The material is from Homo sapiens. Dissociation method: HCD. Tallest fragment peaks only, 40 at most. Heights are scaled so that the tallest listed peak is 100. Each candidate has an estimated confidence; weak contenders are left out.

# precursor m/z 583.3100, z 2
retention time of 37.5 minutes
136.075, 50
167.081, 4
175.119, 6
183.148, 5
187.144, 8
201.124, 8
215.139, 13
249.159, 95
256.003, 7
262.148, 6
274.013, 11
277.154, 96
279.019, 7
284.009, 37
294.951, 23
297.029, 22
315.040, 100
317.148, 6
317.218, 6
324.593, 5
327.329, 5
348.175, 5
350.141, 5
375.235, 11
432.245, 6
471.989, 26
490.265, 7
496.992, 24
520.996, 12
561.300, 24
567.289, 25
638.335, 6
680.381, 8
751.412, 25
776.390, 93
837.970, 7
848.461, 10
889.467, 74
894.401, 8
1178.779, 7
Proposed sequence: LYISQADLSR - 90%
Precursor error: -7.2 ppm; Intensity explained: 52%; Cleavages seen: 7 of 9; Protein match: Serine/threonine-protein phosphatase 2A regulatory subunit B'' subunit alpha (PPP2R3A, Q06190); Location: 916-925; Taxon: Homo sapiens; Precursor neutral mass: 1164.605 Da; Order not shown by the fragments: L1-Y2, S4-Q5
Peak assignments: 175.119 = y1+; 262.148 = y2+; 375.235 = y3+; 490.265 = y4+; 561.300 = y5+; 776.390 = y7+; 889.467 = y8+; 277.154 = b2+; 249.159 = a2+; 201.124 = int(IS); 136.075 = Y immonium